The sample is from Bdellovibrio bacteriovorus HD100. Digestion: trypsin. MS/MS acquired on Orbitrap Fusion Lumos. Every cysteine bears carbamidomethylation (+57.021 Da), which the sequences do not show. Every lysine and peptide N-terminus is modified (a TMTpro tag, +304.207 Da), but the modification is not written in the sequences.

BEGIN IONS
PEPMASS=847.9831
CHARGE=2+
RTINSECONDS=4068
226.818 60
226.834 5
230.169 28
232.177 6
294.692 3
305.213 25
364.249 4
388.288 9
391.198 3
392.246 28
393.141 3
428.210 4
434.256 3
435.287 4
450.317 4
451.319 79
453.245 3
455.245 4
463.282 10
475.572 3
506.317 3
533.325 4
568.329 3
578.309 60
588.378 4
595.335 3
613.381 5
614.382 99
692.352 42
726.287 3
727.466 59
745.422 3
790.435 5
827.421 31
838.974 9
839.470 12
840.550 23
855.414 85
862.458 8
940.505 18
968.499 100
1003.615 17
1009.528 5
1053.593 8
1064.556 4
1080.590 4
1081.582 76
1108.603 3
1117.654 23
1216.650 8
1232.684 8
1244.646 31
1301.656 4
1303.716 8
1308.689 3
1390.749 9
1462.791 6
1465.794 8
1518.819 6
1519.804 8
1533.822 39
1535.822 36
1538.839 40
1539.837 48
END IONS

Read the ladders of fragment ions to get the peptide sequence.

For the precursor at m/z 847.9831 in charge state 2+, the neutral mass is 1693.952 Da.

The y ions, taken from the C-terminus, build up from water plus a proton (19.018):
y1 451.319: +432.301 = K(+304.21)
y2 614.382: +163.063 = Y
y3 727.466: +113.084 = L/I
y4 840.550: +113.084 = L/I
y5 1003.615: +163.065 = Y
y6 1117.654: +114.039 = N
y7 1232.684: +115.030 = D
y8 1303.716: +71.032 = A
From the end of the y ladder to the whole peptide (MH+): 391.24 = S with the terminal +304.21

Beginning at a proton (1.007), read the b ions from the N-terminus:
b1 392.246: +391.239 = S with the terminal +304.21
b2 463.282: +71.036 = A
b3 578.309: +115.027 = D
b4 692.352: +114.043 = N
b5 855.414: +163.062 = Y
b6 968.499: +113.085 = L/I
b7 1081.582: +113.083 = L/I
b8 1244.646: +163.064 = Y
What remains between the final b ion and the whole peptide (MH+, less water)? 432.30 = K(+304.21)

Match: SADNYLLYK, calculated mass 1693.954 Da. Caveat: nothing in these steps tells L from I.

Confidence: very high, 99%
Peak assignments:
| m/z | ion |
|---|---|
| 305.213 | intact tag |
| 364.249 | a1 |
| 391.198 | NYL internal |
| 392.246 | b1 |
| 393.141 | DNY internal |
| 435.287 | a2 |
| 451.319 | y1 |
| 463.282 | b2 |
| 578.309 | b3 |
| 614.382 | y2 |
| 692.352 | b4 |
| 727.466 | y3 |
| 827.421 | a5 |
| 838.974 | p-H2O²⁺ |
| 839.470 | p-NH3²⁺ |
| 840.550 | y4 |
| 855.414 | b5 |
| 940.505 | a6 |
| 968.499 | b6 |
| 1003.615 | y5 |
| 1053.593 | a7 |
| 1064.556 | b7-NH3 |
| 1081.582 | b7 |
| 1117.654 | y6 |
| 1216.650 | a8 |
| 1232.684 | y7 |
| 1244.646 | b8 |
| 1303.716 | y8 |